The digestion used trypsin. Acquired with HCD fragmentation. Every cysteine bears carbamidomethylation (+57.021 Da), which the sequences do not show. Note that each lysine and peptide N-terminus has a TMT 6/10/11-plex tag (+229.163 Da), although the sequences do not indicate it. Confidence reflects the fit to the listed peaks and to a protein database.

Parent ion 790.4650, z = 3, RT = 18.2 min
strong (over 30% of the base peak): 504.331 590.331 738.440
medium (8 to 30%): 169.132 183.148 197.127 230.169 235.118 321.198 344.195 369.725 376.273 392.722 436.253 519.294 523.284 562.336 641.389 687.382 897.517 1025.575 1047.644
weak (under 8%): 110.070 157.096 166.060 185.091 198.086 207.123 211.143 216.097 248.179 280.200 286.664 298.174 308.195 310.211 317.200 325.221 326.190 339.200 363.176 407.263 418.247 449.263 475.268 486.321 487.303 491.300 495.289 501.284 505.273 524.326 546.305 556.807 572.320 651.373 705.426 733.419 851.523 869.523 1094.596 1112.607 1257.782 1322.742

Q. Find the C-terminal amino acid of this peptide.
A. K, that is, lysine.

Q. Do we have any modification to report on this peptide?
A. No, there is none to report.

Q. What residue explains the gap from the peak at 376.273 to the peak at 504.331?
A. That is a gap of 128.058, so it matches glutamine (Q) (residue mass 128.059).

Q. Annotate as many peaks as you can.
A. 376.273: y1 +K | 504.331: y2 +Q | 641.389: y3 +H | 321.198: y3 2+ | 738.440: y4 +P | 369.725: y4 2+ | 851.523: y5 +I | 1047.644: y7 +PV | 524.326: y7 2+ | 1257.782: y9 +PL | 317.200: b1 +S | 418.247: b2 +T | 519.294: b3 +T | 590.331: b4 +A | 687.382: b5 +P | 897.517: b7 +PI | 1025.575: b8 +Q | 1112.607: b9 +S | 1322.742: b11 +PL | 486.321: y2-H2O | 487.303: y2-NH3 | 501.284: b3-H2O | 572.320: b4-H2O | 1094.596: b9-H2O | 491.300: a3 | 562.336: a4 | 869.523: a7 | 157.096: internal SP-CO | 169.132: internal PV-CO | 183.148: internal PI-CO | 185.091: internal SP | 197.127: internal PV | 198.086: internal QS-H2O | 207.123: internal PH-CO | 211.143: internal PI | 216.097: internal QS | 235.118: internal PH | 298.174: internal SPL | 308.195: internal PPI | 310.211: internal LPV | 339.200: internal PIQ | 363.176: internal PHQ | 407.263: internal PLPV | 436.253: internal PPIQ | 523.284: internal PPIQS | 110.070: imm H | 230.169: whole tag

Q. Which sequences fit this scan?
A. STTAPPIQSPLPVIPHQK
P(correct): 99%

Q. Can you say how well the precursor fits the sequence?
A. The theoretical m/z is 790.4701, which gives an error of -6.4 ppm.

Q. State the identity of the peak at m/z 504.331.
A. The annotation at m/z 504.331 is y2, which stands for the last 2 residues (QK), charge 1+.

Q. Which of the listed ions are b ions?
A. b1, b2, b3, b4, b5, b7, b8, b9 and b11.

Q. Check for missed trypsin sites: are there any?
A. No site was missed.